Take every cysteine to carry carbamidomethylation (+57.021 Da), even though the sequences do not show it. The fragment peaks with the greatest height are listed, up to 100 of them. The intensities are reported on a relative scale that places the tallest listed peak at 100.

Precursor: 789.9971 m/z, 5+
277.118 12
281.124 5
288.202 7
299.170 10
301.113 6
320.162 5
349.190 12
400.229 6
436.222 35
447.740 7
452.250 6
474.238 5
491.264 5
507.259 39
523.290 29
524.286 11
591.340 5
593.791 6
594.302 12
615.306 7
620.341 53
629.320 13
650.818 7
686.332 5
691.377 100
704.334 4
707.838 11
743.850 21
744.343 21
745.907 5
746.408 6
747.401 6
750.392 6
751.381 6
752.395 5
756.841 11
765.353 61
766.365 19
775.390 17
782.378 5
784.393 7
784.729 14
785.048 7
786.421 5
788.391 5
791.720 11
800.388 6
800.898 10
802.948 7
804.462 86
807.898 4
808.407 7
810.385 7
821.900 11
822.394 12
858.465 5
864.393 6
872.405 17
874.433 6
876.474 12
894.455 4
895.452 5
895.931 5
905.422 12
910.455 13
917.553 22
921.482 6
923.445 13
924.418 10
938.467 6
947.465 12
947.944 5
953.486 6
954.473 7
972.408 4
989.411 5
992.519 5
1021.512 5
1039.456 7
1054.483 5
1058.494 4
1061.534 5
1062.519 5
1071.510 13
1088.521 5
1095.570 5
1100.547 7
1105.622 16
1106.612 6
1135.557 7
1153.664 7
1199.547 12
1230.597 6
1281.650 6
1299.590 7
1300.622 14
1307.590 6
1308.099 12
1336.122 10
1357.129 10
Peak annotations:
691.377,y7
804.462,y8
765.353,b13^2+
620.341,y6
507.259,y5
436.222,y4
917.553,y9
1105.622,y11
1300.622,b11
822.394,b7-H2O
349.190,y3
277.118,int. FE
1308.099,b22^2+ M+1
756.841,b13-NH3^2+
821.900,b14^2+
707.838,b12^2+
1357.129,b23^2+
650.818,b11^2+
1100.547,b9
615.306,b10^2+
1307.590,b22^2+
953.486,b8
301.113,int. AND
491.264,b4
474.238,b4-NH3
1058.494,b18-H2O^2+
Match: [+43.0058]-YGVKPHDIFEANDLFENTNHTQVQSTLLALASMAK
Chance of being right: 98%
Precursor mass error: +3.1 ppm
Intensity explained: 49%
Protein's organism: Homo sapiens
Order not shown by the fragments: Y1-K4, P5-I8, F15-Q22, S25-T26, M33-K35

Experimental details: The biological material was derived from Homo sapiens. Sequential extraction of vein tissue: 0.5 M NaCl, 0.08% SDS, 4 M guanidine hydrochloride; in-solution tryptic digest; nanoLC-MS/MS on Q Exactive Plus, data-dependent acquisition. Experimental condition: material: saphenous vein tissue; clinical group: normal saphenous vein; extract: 4 M guanidine hydrochloride extract. The digest was prepared with trypsin. Fragmentation used: HCD.